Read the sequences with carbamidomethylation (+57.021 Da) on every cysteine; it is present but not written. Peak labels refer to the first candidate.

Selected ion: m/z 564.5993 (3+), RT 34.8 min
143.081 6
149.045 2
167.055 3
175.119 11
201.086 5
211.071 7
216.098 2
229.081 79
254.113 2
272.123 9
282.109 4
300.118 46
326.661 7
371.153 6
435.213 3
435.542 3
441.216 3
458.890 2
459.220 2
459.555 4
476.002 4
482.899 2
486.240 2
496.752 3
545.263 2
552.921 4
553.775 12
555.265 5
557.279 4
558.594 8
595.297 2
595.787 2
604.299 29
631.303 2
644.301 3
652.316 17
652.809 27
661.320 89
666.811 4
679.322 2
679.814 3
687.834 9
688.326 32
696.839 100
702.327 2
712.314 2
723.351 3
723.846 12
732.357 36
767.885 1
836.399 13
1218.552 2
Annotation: [(175.119, "y(1)"), (441.216, "y(3)"), (555.265, "y(5)"), (652.316, "y(6)"), (326.661, "y(6)^2+"), (836.399, "y(8)"), (496.752, "y(9)^2+"), (553.775, "y(10)^2+"), (604.299, "y(11)^2+"), (661.320, "y(12)^2+"), (696.839, "y(13)^2+"), (732.357, "y(14)^2+"), (229.081, "b(2)"), (300.118, "b(3)"), (371.153, "b(4)"), (545.263, "y(10)-NH3^2+"), (595.297, "y(11)-H2O^2+"), (595.787, "y(11)-NH3^2+"), (652.809, "y(12)-NH3^2+"), (687.834, "y(13)-H2O^2+"), (688.326, "y(13)-NH3^2+"), (723.351, "y(14)-H2O^2+"), (723.846, "y(14)-NH3^2+"), (211.071, "b(2)-H2O"), (282.109, "b(3)-H2O"), (201.086, "a(2)"), (272.123, "a(3)"), (558.594, "p-H2O^3+"), (143.081, "internal AA"), (216.098, "internal NT"), (486.240, "internal NTNR")]
Candidate peptides:
1. (fo)-EAAANTNRPSPGGHER [90%]
PTMs: formylation on the N-terminus; Chemical formula: C67H106N26O26; Calculated monoisotopic mass: 1690.7772 Da; Error: -0.6 ppm; Cleavages seen: 11 of 15; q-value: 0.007

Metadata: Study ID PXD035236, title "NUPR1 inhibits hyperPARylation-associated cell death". Origin (species): Homo sapiens. Conditions of this sample: strain: MiaPaCa-2; material: cell lysate immunoprecipitate; genotype: GFP-NUPR1 overexpression; treatment: glucose starvation; time: 24 h; extract: anti-GFP immunoprecipitation (GFP-Trap). The sample was digested using trypsin. Acquisition details: instrument Q Exactive Plus, fragmentation HCD.